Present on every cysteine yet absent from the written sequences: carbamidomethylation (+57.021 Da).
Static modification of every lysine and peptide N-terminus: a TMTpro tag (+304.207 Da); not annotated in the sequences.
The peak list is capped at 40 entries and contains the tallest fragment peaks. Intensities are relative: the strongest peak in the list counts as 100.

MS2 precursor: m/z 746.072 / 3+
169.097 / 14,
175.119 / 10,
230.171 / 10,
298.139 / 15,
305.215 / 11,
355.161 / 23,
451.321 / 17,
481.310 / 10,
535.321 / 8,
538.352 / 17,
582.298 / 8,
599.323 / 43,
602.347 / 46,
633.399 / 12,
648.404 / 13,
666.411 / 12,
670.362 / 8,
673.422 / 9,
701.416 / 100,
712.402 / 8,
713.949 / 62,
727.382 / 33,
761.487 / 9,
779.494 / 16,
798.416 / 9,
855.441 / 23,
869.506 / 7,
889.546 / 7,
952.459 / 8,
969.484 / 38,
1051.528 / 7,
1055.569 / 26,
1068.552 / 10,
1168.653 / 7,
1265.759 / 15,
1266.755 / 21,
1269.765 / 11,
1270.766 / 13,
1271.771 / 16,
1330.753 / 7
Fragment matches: 175.119: y1; 599.323: y7; 670.362: y8; 727.382: y9; 798.416: y10; 855.441: y11; 969.484: y12; 1068.552: y13; 602.347: b3; 701.416: b4; 869.506: b6; 1055.569: b8; 1168.653: b9; 582.298: y7-NH3; 952.459: y12-NH3; 1051.528: y13-NH3; 673.422: a4; 169.097: internal-PA; 298.139: internal-PAE; 355.161: internal-PAEG; 305.215: tag ion
Plausible peptides:
  PAEVPAEGLVNGAGAPGGGGVR (prob. 99%)
Matched intensity: 62%
Source protein: EH domain-binding protein 1-like protein 1 (EHBP1L1, Q8N3D4)
Protein's organism: Homo sapiens
Precursor neutral mass: 2235.194 Da
Stretches of unproven order: P1-E3, P5-A6, E7-G8, P16-V21

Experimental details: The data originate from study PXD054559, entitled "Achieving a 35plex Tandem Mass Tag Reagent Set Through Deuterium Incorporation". The sample originates from Homo sapiens. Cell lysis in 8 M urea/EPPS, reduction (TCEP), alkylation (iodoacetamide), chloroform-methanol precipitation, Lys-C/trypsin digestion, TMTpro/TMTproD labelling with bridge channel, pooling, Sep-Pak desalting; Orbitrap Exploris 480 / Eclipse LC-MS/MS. Sample conditions: material: cells. Proteins were digested with trypsin. Ions fragmented via HCD.